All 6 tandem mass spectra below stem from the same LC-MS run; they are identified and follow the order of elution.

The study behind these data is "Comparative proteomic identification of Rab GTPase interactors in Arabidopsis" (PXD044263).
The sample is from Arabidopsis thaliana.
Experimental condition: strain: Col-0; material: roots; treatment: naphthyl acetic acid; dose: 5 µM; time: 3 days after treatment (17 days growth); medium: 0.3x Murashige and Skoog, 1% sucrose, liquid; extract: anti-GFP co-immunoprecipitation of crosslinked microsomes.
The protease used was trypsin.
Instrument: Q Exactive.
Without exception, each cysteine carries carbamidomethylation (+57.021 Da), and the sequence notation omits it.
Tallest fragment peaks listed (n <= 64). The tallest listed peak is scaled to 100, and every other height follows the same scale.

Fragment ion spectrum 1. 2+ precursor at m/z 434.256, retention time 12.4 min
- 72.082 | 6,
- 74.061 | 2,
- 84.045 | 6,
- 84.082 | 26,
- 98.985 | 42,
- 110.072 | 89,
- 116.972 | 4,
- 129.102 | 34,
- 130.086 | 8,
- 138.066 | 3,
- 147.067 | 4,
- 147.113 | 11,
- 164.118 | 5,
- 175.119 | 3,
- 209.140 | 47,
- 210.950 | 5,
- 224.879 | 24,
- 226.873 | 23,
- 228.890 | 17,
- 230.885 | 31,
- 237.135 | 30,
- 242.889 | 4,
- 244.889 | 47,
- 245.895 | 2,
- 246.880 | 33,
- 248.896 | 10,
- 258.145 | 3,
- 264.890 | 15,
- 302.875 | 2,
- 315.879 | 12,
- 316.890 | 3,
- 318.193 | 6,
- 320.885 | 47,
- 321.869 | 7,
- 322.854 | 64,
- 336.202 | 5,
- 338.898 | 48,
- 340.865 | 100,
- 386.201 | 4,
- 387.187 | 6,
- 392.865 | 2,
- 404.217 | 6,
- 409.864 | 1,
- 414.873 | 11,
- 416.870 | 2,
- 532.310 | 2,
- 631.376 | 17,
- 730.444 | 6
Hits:
#1 HVVKQEK [confident]
Mods: none
Cleavages seen: 5 of 6
Order taken from the database: Q5-E6
Matched peaks:
- 72.082 | 6 (imm V),
- 74.061 | 2 (unassigned),
- 84.045 | 6 (imm E-H2O),
- 84.082 | 26 (imm K-NH3),
- 98.985 | 42 (unassigned),
- 110.072 | 89 (imm H),
- 116.972 | 4 (unassigned),
- 129.102 | 34 (y1-H2O),
- 130.086 | 8 (y1-NH3),
- 138.066 | 3 (unassigned),
- 147.067 | 4 (unassigned),
- 147.113 | 11 (y1),
- 164.118 | 5 (unassigned),
- 175.119 | 3 (unassigned),
- 209.140 | 47 (a2),
- 210.950 | 5 (unassigned),
- 224.879 | 24 (unassigned),
- 226.873 | 23 (unassigned),
- 228.890 | 17 (unassigned),
- 230.885 | 31 (unassigned),
- 237.135 | 30 (b2),
- 242.889 | 4 (unassigned),
- 244.889 | 47 (unassigned),
- 245.895 | 2 (unassigned),
- 246.880 | 33 (unassigned),
- 248.896 | 10 (unassigned),
- 258.145 | 3 (y2-H2O),
- 264.890 | 15 (unassigned),
- 302.875 | 2 (unassigned),
- 315.879 | 12 (unassigned),
- 316.890 | 3 (unassigned),
- 318.193 | 6 (b3-H2O),
- 320.885 | 47 (unassigned),
- 321.869 | 7 (unassigned),
- 322.854 | 64 (unassigned),
- 336.202 | 5 (b3),
- 338.898 | 48 (unassigned),
- 340.865 | 100 (unassigned),
- 386.201 | 4 (y3-H2O),
- 387.187 | 6 (y3-NH3),
- 392.865 | 2 (unassigned),
- 404.217 | 6 (y3),
- 409.864 | 1 (unassigned),
- 414.873 | 11 (unassigned),
- 416.870 | 2 (unassigned),
- 532.310 | 2 (y4),
- 631.376 | 17 (y5),
- 730.444 | 6 (y6)

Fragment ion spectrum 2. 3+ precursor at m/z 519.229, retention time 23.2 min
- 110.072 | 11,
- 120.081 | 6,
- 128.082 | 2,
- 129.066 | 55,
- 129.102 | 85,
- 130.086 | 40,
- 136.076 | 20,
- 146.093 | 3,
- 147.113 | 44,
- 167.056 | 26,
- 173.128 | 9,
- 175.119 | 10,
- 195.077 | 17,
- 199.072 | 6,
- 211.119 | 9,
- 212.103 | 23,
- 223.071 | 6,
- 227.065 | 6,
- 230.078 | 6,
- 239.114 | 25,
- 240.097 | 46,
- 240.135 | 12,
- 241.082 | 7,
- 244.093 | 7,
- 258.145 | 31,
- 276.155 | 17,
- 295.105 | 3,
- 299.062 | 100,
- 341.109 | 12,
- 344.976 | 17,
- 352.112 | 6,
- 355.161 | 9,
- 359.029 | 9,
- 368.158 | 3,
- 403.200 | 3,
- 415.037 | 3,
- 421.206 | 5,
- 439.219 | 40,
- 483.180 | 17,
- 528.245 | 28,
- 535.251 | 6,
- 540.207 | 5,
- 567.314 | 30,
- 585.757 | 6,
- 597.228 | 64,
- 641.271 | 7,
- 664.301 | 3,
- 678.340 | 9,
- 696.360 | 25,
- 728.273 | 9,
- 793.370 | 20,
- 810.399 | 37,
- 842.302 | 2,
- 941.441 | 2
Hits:
#1 QQEDGGMNEKYEK [confident]
Mods: none
Cleavages seen: 9 of 12
Order taken from the database: Q1-E3
Matched peaks:
- 110.072 | 11 (unassigned),
- 120.081 | 6 (unassigned),
- 128.082 | 2 (unassigned),
- 129.066 | 55 (unassigned),
- 129.102 | 85 (y1-H2O),
- 130.086 | 40 (y1-NH3),
- 136.076 | 20 (imm Y),
- 146.093 | 3 (unassigned),
- 147.113 | 44 (y1),
- 167.056 | 26 (unassigned),
- 173.128 | 9 (unassigned),
- 175.119 | 10 (unassigned),
- 195.077 | 17 (unassigned),
- 199.072 | 6 (unassigned),
- 211.119 | 9 (unassigned),
- 212.103 | 23 (unassigned),
- 223.071 | 6 (unassigned),
- 227.065 | 6 (unassigned),
- 230.078 | 6 (internal DGG),
- 239.114 | 25 (b2-H2O),
- 240.097 | 46 (b2-NH3),
- 240.135 | 12 (unassigned),
- 241.082 | 7 (unassigned),
- 244.093 | 7 (internal NE),
- 258.145 | 31 (y2-H2O),
- 276.155 | 17 (y2),
- 295.105 | 3 (unassigned),
- 299.062 | 100 (unassigned),
- 341.109 | 12 (unassigned),
- 344.976 | 17 (unassigned),
- 352.112 | 6 (unassigned),
- 355.161 | 9 (unassigned),
- 359.029 | 9 (unassigned),
- 368.158 | 3 (b3-H2O),
- 403.200 | 3 (unassigned),
- 415.037 | 3 (unassigned),
- 421.206 | 5 (y3-H2O),
- 439.219 | 40 (y3),
- 483.180 | 17 (b4-H2O),
- 528.245 | 28 (y9^2),
- 535.251 | 6 (internal NEKY),
- 540.207 | 5 (b5-H2O),
- 567.314 | 30 (y4),
- 585.757 | 6 (y10^2),
- 597.228 | 64 (b6-H2O),
- 641.271 | 7 (y11-H2O^2),
- 664.301 | 3 (unassigned),
- 678.340 | 9 (y5-H2O),
- 696.360 | 25 (y5),
- 728.273 | 9 (b7-H2O),
- 793.370 | 20 (y6-NH3),
- 810.399 | 37 (y6),
- 842.302 | 2 (b8-H2O),
- 941.441 | 2 (y7)

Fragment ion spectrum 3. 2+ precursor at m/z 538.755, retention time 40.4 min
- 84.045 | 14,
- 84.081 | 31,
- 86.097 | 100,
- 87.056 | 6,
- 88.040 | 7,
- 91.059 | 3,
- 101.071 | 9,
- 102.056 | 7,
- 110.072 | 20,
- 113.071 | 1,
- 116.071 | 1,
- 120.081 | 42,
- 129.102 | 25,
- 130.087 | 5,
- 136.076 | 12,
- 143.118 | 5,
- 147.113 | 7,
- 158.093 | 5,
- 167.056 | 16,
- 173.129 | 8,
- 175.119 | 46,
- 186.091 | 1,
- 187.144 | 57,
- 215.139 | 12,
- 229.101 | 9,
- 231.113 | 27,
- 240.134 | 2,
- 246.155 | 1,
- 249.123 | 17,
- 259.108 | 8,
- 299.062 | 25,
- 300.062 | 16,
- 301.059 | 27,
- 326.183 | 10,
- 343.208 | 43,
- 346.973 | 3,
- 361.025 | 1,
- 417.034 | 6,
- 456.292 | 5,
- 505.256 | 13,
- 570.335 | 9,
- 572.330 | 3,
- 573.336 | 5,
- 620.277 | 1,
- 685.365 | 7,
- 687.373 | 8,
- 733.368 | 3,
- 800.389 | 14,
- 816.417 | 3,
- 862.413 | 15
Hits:
#1 EFDDNIPAR [confident]
Mods: none
Cleavages seen: 7 of 8
Order taken from the database: E1-F2
Matched peaks:
- 84.045 | 14 (imm E-H2O),
- 84.081 | 31 (unassigned),
- 86.097 | 100 (imm L/I),
- 87.056 | 6 (imm N),
- 88.040 | 7 (imm D),
- 91.059 | 3 (unassigned),
- 101.071 | 9 (unassigned),
- 102.056 | 7 (a1),
- 110.072 | 20 (unassigned),
- 113.071 | 1 (unassigned),
- 116.071 | 1 (unassigned),
- 120.081 | 42 (imm F),
- 129.102 | 25 (unassigned),
- 130.087 | 5 (unassigned),
- 136.076 | 12 (unassigned),
- 143.118 | 5 (unassigned),
- 147.113 | 7 (unassigned),
- 158.093 | 5 (y1-NH3),
- 167.056 | 16 (unassigned),
- 173.129 | 8 (unassigned),
- 175.119 | 46 (y1),
- 186.091 | 1 (unassigned),
- 187.144 | 57 (unassigned),
- 215.139 | 12 (unassigned),
- 229.101 | 9 (unassigned),
- 231.113 | 27 (unassigned),
- 240.134 | 2 (unassigned),
- 246.155 | 1 (y2),
- 249.123 | 17 (a2),
- 259.108 | 8 (b2-H2O),
- 299.062 | 25 (unassigned),
- 300.062 | 16 (unassigned),
- 301.059 | 27 (unassigned),
- 326.183 | 10 (y3-NH3),
- 343.208 | 43 (y3),
- 346.973 | 3 (unassigned),
- 361.025 | 1 (unassigned),
- 417.034 | 6 (unassigned),
- 456.292 | 5 (y4),
- 505.256 | 13 (unassigned),
- 570.335 | 9 (y5),
- 572.330 | 3 (unassigned),
- 573.336 | 5 (unassigned),
- 620.277 | 1 (unassigned),
- 685.365 | 7 (y6),
- 687.373 | 8 (unassigned),
- 733.368 | 3 (unassigned),
- 800.389 | 14 (y7),
- 816.417 | 3 (unassigned),
- 862.413 | 15 (unassigned)

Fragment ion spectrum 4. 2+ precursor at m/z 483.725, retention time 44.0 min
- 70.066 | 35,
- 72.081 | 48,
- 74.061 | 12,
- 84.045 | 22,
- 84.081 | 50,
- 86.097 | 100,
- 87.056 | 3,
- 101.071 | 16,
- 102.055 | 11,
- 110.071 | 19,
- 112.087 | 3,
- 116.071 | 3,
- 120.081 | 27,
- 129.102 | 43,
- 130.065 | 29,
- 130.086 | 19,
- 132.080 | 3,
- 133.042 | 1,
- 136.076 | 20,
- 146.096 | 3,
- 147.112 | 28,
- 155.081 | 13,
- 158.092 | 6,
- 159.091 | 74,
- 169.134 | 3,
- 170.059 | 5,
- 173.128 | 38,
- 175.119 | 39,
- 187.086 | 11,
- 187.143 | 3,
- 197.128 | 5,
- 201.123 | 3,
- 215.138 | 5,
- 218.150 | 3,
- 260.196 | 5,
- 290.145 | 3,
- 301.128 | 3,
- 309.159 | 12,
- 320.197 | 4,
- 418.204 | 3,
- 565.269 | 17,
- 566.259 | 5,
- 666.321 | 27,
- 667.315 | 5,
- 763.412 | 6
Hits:
#1 GGWTFQDR [confident]
Mods: none
Cleavages seen: 5 of 7
Order taken from the database: G1-W3
Matched peaks:
- 70.066 | 35 (unassigned),
- 72.081 | 48 (unassigned),
- 74.061 | 12 (imm T),
- 84.045 | 22 (imm Q-NH3),
- 84.081 | 50 (unassigned),
- 86.097 | 100 (unassigned),
- 87.056 | 3 (a2),
- 101.071 | 16 (imm Q),
- 102.055 | 11 (unassigned),
- 110.071 | 19 (unassigned),
- 112.087 | 3 (imm R-NH3),
- 116.071 | 3 (unassigned),
- 120.081 | 27 (imm F),
- 129.102 | 43 (unassigned),
- 130.065 | 29 (unassigned),
- 130.086 | 19 (unassigned),
- 132.080 | 3 (unassigned),
- 133.042 | 1 (unassigned),
- 136.076 | 20 (unassigned),
- 146.096 | 3 (unassigned),
- 147.112 | 28 (unassigned),
- 155.081 | 13 (unassigned),
- 158.092 | 6 (y1-NH3),
- 159.091 | 74 (imm W),
- 169.134 | 3 (unassigned),
- 170.059 | 5 (unassigned),
- 173.128 | 38 (unassigned),
- 175.119 | 39 (y1),
- 187.086 | 11 (unassigned),
- 187.143 | 3 (unassigned),
- 197.128 | 5 (unassigned),
- 201.123 | 3 (unassigned),
- 215.138 | 5 (unassigned),
- 218.150 | 3 (unassigned),
- 260.196 | 5 (unassigned),
- 290.145 | 3 (y2),
- 301.128 | 3 (b3),
- 309.159 | 12 (unassigned),
- 320.197 | 4 (unassigned),
- 418.204 | 3 (y3),
- 565.269 | 17 (y4),
- 566.259 | 5 (unassigned),
- 666.321 | 27 (y5),
- 667.315 | 5 (unassigned),
- 763.412 | 6 (unassigned)

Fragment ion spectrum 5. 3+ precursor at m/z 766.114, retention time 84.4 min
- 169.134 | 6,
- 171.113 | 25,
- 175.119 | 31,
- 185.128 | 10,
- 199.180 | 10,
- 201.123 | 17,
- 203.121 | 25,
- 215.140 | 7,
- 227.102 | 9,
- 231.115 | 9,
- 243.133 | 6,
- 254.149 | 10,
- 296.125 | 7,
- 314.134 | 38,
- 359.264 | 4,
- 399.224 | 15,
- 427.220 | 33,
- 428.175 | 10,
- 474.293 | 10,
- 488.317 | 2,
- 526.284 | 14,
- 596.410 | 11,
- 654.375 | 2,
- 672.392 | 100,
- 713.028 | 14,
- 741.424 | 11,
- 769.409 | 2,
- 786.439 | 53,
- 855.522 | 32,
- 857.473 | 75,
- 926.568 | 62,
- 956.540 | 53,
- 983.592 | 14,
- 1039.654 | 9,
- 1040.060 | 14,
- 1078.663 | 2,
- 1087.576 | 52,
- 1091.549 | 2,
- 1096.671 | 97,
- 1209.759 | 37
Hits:
#1 KILAGLTTGALGIMVANPTDLVK [confident]
Mods: none
Cleavages seen: 12 of 22
Order taken from the database: K1-L6, T7-G9, P18-T19, L21-K23
Matched peaks:
- 169.134 | 6 (b3-H2O^2),
- 171.113 | 25 (internal GL),
- 175.119 | 31 (unassigned),
- 185.128 | 10 (internal LA),
- 199.180 | 10 (unassigned),
- 201.123 | 17 (unassigned),
- 203.121 | 25 (internal MV-CO),
- 215.140 | 7 (internal LT),
- 227.102 | 9 (unassigned),
- 231.115 | 9 (internal MV),
- 243.133 | 6 (unassigned),
- 254.149 | 10 (unassigned),
- 296.125 | 7 (internal PTD-H2O),
- 314.134 | 38 (internal PTD),
- 359.264 | 4 (y3),
- 399.224 | 15 (unassigned),
- 427.220 | 33 (internal PTDL),
- 428.175 | 10 (internal NPTD),
- 474.293 | 10 (y4),
- 488.317 | 2 (unassigned),
- 526.284 | 14 (internal PTDLV),
- 596.410 | 11 (b6),
- 654.375 | 2 (y6-H2O),
- 672.392 | 100 (y6),
- 713.028 | 14 (unassigned),
- 741.424 | 11 (unassigned),
- 769.409 | 2 (y7-NH3),
- 786.439 | 53 (y7),
- 855.522 | 32 (b9),
- 857.473 | 75 (y8),
- 926.568 | 62 (b10),
- 956.540 | 53 (y9),
- 983.592 | 14 (unassigned),
- 1039.654 | 9 (b11),
- 1040.060 | 14 (unassigned),
- 1078.663 | 2 (b12-H2O),
- 1087.576 | 52 (y10),
- 1091.549 | 2 (unassigned),
- 1096.671 | 97 (b12),
- 1209.759 | 37 (b13)

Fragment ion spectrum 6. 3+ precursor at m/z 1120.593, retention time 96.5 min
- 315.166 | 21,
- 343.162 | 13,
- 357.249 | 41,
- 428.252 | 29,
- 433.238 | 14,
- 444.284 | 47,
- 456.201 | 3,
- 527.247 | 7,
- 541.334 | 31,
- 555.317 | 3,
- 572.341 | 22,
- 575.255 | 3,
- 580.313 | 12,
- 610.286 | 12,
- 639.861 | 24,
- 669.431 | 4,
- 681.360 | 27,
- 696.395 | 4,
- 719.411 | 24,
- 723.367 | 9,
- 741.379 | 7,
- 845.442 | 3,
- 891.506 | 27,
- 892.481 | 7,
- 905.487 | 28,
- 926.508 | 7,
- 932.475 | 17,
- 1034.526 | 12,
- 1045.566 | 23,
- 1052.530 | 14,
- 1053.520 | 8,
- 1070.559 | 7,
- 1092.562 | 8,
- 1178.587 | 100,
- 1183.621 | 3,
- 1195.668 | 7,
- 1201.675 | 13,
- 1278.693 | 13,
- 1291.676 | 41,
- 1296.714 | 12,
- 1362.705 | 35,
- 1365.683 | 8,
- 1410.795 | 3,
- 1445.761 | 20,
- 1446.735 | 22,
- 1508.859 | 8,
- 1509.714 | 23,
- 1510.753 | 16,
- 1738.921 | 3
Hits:
#1 IISNLKPETQATLVDNIM[+15.9949]ALGSEWFQSPLK [confident]
Mods: oxidation on M18
Cleavages seen: 16 of 29
Order taken from the database: I1-N4, P7-A11, L13-V14, D15-I17, G21-S22, P28-K30
Matched peaks:
- 315.166 | 21 (internal ISN),
- 343.162 | 13 (internal DNI),
- 357.249 | 41 (y3),
- 428.252 | 29 (b4),
- 433.238 | 14 (unassigned),
- 444.284 | 47 (y4),
- 456.201 | 3 (unassigned),
- 527.247 | 7 (internal PETQA),
- 541.334 | 31 (b5),
- 555.317 | 3 (y5-NH3),
- 572.341 | 22 (y5),
- 575.255 | 3 (unassigned),
- 580.313 | 12 (unassigned),
- 610.286 | 12 (unassigned),
- 639.861 | 24 (b12-H2O^2),
- 669.431 | 4 (b6),
- 681.360 | 27 (unassigned),
- 696.395 | 4 (b13-H2O^2),
- 719.411 | 24 (y6),
- 723.367 | 9 (unassigned),
- 741.379 | 7 (unassigned),
- 845.442 | 3 (unassigned),
- 891.506 | 27 (unassigned),
- 892.481 | 7 (unassigned),
- 905.487 | 28 (y7),
- 926.508 | 7 (unassigned),
- 932.475 | 17 (unassigned),
- 1034.526 | 12 (y8),
- 1045.566 | 23 (unassigned),
- 1052.530 | 14 (unassigned),
- 1053.520 | 8 (unassigned),
- 1070.559 | 7 (unassigned),
- 1092.562 | 8 (unassigned),
- 1178.587 | 100 (y10),
- 1183.621 | 3 (unassigned),
- 1195.668 | 7 (b11),
- 1201.675 | 13 (unassigned),
- 1278.693 | 13 (b12-H2O),
- 1291.676 | 41 (y11),
- 1296.714 | 12 (b12),
- 1362.705 | 35 (y12),
- 1365.683 | 8 (unassigned),
- 1410.795 | 3 (unassigned),
- 1445.761 | 20 (unassigned),
- 1446.735 | 22 (unassigned),
- 1508.859 | 8 (b14),
- 1509.714 | 23 (y13),
- 1510.753 | 16 (unassigned),
- 1738.921 | 3 (unassigned)